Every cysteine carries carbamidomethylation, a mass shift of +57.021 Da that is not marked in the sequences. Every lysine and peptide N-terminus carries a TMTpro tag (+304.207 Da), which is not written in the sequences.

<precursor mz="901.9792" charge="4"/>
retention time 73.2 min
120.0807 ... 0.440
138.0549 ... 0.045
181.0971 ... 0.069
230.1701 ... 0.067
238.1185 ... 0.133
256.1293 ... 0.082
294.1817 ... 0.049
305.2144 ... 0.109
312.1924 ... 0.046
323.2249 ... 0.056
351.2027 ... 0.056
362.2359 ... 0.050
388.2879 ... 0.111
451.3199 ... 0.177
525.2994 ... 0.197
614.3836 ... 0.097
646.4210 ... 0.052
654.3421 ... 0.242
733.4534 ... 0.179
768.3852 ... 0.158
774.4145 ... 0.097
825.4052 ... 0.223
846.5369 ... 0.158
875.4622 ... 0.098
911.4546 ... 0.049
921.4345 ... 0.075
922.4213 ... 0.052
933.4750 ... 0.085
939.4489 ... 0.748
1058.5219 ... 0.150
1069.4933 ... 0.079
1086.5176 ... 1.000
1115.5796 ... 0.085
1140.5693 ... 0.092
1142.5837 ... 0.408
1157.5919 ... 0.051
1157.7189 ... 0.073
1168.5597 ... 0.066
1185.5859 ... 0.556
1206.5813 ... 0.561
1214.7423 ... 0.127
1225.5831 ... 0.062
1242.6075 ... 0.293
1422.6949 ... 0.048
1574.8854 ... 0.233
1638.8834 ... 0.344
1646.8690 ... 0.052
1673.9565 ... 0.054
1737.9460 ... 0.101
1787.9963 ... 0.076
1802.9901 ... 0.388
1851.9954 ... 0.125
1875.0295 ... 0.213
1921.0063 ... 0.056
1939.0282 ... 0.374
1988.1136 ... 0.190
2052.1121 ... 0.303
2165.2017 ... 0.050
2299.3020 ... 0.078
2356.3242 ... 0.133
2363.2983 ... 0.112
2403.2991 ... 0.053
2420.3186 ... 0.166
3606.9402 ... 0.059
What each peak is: imm(F) 120.0807 | internal GPT-H2O 238.1185 | internal GPT 256.1293 | internal PTI-H2O 294.1817 | whole tag 305.2144 | internal PTI 312.1924 | b1 362.2359 | y1 451.3199 | b2 525.2994 | y2 614.3836 | internal NVK 646.4210 | b3 654.3421 | internal SNVK 733.4534 | b4 768.3852 | y3 774.4145 | b5 825.4052 | y4 875.4622 | a6 911.4546 | b6-H2O 921.4345 | b6-NH3 922.4213 | b6 939.4489 | a7 1058.5219 | b7-NH3 1069.4933 | b7 1086.5176 | y7-CH4SO 1142.5837 | a8 1157.5919 | b8-NH3 1168.5597 | b8 1185.5859 | y7 1206.5813 | b9-NH3 1225.5831 | b9 1242.6075 | b11-H2O 1422.6949 | y8-CH4SO 1574.8854 | y8 1638.8834 | y9-CH4SO 1673.9565 | y9 1737.9460 | y10-CH4SO 1787.9963 | y10 1851.9954 | y11-CH4SO 1875.0295 | y11-H2O 1921.0063 | y11 1939.0282 | y12-CH4SO 1988.1136 | y12 2052.1121 | y13 2165.2017 | y15-CH4SO 2299.3020 | y16-CH4SO 2356.3242 | y15 2363.2983 | y16-NH3 2403.2991 | y16 2420.3186
ID: GYENGNFVGPTIISNVKPSM[Oxidation]TCYK
Posterior probability: 99%
Calculated mass: 3603.8887 Da
Precursor mass error: -0.3 ppm
Share of listed intensity explained: 86%
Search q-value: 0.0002
Measured neutral mass: 3603.888 Da

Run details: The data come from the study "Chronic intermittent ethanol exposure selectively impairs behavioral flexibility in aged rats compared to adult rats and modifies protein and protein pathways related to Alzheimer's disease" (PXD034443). Sample from Rattus norvegicus. Sample details: material: hippocampus; time: aged (70 weeks old at start); tmt mix: ethanol gavage and water gavage rats; fraction: 14. Peptides were produced with trypsin as the protease. Analysis was carried out on Q Exactive HF.